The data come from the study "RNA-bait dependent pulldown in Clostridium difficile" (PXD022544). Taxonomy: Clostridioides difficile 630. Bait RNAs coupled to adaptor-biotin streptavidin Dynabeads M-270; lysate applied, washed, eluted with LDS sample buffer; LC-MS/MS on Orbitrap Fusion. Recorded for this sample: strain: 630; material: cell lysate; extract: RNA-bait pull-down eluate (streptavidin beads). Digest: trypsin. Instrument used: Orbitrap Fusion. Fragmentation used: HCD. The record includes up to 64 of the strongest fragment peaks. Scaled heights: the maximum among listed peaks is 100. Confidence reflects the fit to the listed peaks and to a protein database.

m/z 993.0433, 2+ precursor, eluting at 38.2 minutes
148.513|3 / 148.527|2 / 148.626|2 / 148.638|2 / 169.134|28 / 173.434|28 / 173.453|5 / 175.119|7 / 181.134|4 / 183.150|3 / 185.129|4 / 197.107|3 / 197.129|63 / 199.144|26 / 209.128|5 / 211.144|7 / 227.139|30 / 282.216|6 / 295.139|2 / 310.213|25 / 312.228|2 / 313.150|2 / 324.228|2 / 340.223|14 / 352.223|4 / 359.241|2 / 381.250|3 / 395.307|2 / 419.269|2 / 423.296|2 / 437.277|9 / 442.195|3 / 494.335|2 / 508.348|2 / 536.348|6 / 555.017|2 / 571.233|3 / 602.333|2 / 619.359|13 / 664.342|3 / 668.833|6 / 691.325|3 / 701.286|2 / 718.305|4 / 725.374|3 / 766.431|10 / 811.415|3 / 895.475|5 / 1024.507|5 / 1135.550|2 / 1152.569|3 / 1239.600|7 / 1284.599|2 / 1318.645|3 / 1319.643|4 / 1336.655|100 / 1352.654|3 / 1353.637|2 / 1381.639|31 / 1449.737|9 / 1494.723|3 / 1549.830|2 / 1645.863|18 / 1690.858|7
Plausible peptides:
1. [Acetyl]-ALLPVIPSQEEFPYAIR: 0.85
Modifications: acetylation on the N-terminus
Molecular formula: C94H145N21O26
Error: +2.6 ppm
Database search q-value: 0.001
Neutral mass: 1984.072 Da
Residues whose order the peaks leave open: A1-L2, P13-Y14, A15-I16
Matched peaks: 175.119 is y1; 359.241 is y3; 619.359 is y5; 766.431 is y6; 895.475 is y7; 1024.507 is y8; 1152.569 is y9; 1239.600 is y10; 1336.655 is y11; 668.833 is y11 2+; 1449.737 is y12; 725.374 is y12 2+; 1645.863 is y14; 227.139 is b2; 340.223 is b3; 437.277 is b4; 536.348 is b5; 602.333 is y5-NH3; 1135.550 is y9-NH3; 1318.645 is y11-H2O; 209.128 is b2-H2O; 419.269 is b4-H2O; 199.144 is a2; 312.228 is a3; 508.348 is a5; 169.134 is internal PV-CO; 183.150 is internal LP-CO; 185.129 is internal AI; 197.129 is internal PV; 211.144 is internal LP; 295.139 is internal PSQ-H2O; 310.213 is internal LPV; 313.150 is internal PSQ; 324.228 is internal LLP; 423.296 is internal LLPV; 442.195 is internal PSQE; 571.233 is internal PSQEE; 718.305 is internal PSQEEF; 1319.643 is y11-H2O isotope